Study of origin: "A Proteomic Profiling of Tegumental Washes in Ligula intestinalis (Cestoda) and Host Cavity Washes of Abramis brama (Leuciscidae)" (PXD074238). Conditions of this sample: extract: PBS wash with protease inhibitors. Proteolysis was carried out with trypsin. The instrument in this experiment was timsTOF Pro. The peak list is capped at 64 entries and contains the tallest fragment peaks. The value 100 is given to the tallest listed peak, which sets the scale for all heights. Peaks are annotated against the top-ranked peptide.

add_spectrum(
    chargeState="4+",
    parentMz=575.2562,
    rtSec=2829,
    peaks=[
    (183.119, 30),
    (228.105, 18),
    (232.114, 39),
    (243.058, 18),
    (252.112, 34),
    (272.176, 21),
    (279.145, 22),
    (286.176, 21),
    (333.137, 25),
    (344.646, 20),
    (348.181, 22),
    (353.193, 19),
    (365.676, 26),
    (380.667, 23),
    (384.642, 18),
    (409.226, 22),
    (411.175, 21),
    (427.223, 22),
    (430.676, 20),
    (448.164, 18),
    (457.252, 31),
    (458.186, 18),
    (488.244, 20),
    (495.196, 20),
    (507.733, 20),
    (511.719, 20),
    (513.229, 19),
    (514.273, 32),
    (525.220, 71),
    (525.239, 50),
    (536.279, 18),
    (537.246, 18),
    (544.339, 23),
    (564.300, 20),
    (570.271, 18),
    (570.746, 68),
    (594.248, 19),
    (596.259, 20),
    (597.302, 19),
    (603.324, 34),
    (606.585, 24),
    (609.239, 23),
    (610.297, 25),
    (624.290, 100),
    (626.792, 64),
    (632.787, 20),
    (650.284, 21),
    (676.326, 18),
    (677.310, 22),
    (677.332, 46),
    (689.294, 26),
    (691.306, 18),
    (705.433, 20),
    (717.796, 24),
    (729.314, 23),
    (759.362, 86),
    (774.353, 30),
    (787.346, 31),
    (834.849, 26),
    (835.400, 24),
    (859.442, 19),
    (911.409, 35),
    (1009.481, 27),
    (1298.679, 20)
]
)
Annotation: y6 at 774.353, y7 at 911.409, y8^2+ at 513.229, y10^2+ at 626.792, y11^2+ at 676.326, b3 at 411.175, b4 at 525.220, b5 at 624.290, b6 at 787.346, a6 at 759.362, internal NNHE at 495.196
Putative IDs: {"SWHNVYC[Carbamidomethyl]VINNHEMGFYK": 0.99}
Formula: C104H144N28O28S2; Mass error: -8.2 ppm; Explained intensity: 28%; Bond coverage: 9 of 17; Precursor neutral mass: 2296.996 Da